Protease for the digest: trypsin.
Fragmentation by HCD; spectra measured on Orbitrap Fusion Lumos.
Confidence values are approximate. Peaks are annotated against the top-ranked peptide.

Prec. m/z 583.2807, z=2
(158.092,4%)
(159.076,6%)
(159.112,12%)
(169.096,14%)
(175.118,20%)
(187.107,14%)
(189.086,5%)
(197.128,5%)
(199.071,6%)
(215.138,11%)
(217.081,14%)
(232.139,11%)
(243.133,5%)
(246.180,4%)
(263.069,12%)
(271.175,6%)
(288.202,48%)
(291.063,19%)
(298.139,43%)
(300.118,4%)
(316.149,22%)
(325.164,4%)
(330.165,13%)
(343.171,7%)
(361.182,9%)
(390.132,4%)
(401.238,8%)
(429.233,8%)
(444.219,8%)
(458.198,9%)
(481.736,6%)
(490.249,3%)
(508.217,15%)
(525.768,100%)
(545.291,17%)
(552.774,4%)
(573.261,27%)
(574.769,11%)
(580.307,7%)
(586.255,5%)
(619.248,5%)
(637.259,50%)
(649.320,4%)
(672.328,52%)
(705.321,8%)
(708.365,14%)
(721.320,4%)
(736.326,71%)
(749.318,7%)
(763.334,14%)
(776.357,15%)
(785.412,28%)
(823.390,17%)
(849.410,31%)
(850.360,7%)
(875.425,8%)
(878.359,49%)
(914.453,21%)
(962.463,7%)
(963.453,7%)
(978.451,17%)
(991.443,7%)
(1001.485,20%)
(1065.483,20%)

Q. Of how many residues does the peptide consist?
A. Residue count: 9.

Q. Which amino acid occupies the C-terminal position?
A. Arginine, R.

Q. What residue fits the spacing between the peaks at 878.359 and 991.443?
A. The residue mass of leucine or isoleucine (L/I) is 113.084, which matches the gap of 113.084.

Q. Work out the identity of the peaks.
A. y_1-NH3 = 158.092; a_2 = 159.076; y_1 = 175.118; y_2-NH3 = 271.175; y_2 = 288.202; b_3-H2O = 325.164; b_3 = 343.171; b_4 = 458.198; y_7-NH3++ = 481.736; y_7++ = 490.249; y_8++ = 525.768; precursor-NH3++ = 574.769; y_4 = 580.307; b_5 = 586.255; y_5 = 708.365; a_6 = 721.320; b_6 = 749.318; y_6 = 823.390; a_7 = 850.360; b_7 = 878.359; y_7-NH3 = 962.463; a_8 = 963.453; b_8 = 991.443

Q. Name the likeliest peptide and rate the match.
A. DARDQYEIR, 0.99

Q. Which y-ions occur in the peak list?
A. y1, y2, y4, y5, y6, y7 and y8.

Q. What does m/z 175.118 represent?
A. Ion y_1 is the peak at m/z 175.118: the last residue (R), charge 1+.